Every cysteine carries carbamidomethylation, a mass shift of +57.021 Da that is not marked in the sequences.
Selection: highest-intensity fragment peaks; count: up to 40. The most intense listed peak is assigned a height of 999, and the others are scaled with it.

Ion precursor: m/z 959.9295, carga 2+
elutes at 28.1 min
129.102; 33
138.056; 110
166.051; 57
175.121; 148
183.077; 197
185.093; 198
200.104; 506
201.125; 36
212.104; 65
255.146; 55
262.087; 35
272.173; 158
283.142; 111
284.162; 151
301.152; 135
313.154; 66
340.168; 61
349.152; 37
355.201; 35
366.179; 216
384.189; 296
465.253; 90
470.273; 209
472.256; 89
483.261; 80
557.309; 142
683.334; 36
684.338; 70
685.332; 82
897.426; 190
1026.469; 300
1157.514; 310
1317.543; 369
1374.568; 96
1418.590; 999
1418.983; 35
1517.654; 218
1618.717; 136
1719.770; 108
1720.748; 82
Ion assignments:
  1418.590 y12
  200.104 b2
  1317.543 y11
  1157.514 y10
  1026.469 y9
  384.189 b4-H2O
  1517.654 y13
  470.273 y4
  185.093 internal SP
  183.077 b2-NH3
  897.426 y8
  272.173 y2
  175.121 y1
  557.309 y5
  1618.717 y14
  301.152 b3
  283.142 b3-H2O
  1719.770 y15
  483.261 b5-H2O
  255.146 y2-NH3
  201.125 internal TV
  262.087 internal TC
Top candidate: AQTTVTCMEN[Ammonia-loss]GWSPTPR (low)
Precursor neutral mass: 1917.844 Da

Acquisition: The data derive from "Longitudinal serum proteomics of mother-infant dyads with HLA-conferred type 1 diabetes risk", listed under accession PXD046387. The biological source of the sample is Homo sapiens. Sample details: material: serum; clinical group: HLA-conferred type 1 diabetes risk. Digest: trypsin. The spectra come from Q Exactive HF, and fragmentation was by HCD.